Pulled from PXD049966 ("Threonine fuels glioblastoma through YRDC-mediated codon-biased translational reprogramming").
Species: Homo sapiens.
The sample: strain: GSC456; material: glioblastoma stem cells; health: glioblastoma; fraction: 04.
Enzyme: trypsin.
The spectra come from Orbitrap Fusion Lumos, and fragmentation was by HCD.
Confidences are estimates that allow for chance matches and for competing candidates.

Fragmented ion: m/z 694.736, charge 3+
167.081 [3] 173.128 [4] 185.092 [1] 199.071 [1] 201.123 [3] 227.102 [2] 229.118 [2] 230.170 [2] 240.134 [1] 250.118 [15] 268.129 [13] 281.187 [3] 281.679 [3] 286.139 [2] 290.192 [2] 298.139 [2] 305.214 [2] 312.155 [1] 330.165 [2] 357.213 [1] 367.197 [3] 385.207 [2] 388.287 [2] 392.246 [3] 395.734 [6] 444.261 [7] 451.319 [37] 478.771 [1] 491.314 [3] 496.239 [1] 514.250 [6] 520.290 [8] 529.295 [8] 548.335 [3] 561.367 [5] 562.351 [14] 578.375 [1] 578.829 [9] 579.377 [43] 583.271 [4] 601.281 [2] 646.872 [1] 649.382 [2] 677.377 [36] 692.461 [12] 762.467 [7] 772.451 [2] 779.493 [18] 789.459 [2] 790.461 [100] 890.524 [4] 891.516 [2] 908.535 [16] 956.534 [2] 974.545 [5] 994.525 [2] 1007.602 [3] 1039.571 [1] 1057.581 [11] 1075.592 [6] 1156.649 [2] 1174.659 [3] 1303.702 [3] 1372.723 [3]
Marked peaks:
y1: 451.319
y2: 579.377
y2^2: 290.192
y3: 692.461
y4: 779.493
y5: 908.535
y6: 1007.602
y9^2: 646.872
b1: 392.246
b2: 491.314
b3: 548.335
b4: 677.377
b5: 790.461
b7: 974.545
b8: 1075.592
b9: 1174.659
b10: 1303.702
y2-H2O: 561.367
y2-NH3: 562.351
y2-NH3^2: 281.679
y4-NH3: 762.467
y5-H2O: 890.524
y5-NH3: 891.516
b5-H2O: 772.451
b7-H2O: 956.534
b8-H2O: 1057.581
b9-H2O: 1156.649
b11-H2O: 1372.723
a4: 649.382
int PS-H2O: 167.081
int TV-CO: 173.128
int PS: 185.092
int TV: 201.123
int VE: 229.118
int VGE-H2O: 268.129
int VGE: 286.139
int TVE-H2O: 312.155
int TVE: 330.165
int PSTV: 385.207
int PSTVE: 514.250
int PSTVES: 601.281
cleaved tag: 305.214
Peptide matches:
#1 [TMTpro]-SVGELPSTVESLQK[TMTpro] | 99%
Theoretical neutral mass: 2081.1865 Da | Bonds covered: 12 of 13 | Protein match: Cytoskeleton-associated protein 4 (CKAP4, Q07065) | Residues: 492-505 | Organism: Homo sapiens